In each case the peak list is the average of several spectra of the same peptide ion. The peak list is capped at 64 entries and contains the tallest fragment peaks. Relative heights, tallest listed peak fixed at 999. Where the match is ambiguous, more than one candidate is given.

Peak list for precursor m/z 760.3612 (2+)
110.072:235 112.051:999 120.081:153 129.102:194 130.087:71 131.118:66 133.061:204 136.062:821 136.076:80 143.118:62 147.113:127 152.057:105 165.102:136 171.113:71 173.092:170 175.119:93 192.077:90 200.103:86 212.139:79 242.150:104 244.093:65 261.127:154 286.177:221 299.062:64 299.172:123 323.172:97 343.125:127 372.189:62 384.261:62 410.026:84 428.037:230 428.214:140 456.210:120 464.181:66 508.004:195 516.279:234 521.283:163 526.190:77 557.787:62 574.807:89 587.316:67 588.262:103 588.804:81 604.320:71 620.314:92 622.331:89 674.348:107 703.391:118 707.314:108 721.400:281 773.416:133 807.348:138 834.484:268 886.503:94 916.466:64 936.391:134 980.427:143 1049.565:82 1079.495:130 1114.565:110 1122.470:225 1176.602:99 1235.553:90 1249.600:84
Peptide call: LGHNVTVIS[+79.9663]ESGIN
Est. probability: 0.50
Competing matches: LGHNVTVISES[+79.9663]GIN - 0.45
These differ only in where the modification sits.
Taxon: Escherichia coli
Interpreted peaks (first sequence): 110.072 Imm-H | 133.061 y1 | 143.118 a2 | 171.113 b2 | 372.189 y4-H2O | 521.283 b5 | 588.262 y6-H3PO4 | 588.804 b12-H3PO4(2+) | 604.320 b6-H2O | 622.331 b6 | 703.391 b7-H2O | 721.400 b7 | 834.484 b8 | 1114.565 y11-H3PO4 | 1176.602 b12-H3PO4

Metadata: Organism of origin: Escherichia coli. The spectra were recorded with HCD fragmentation.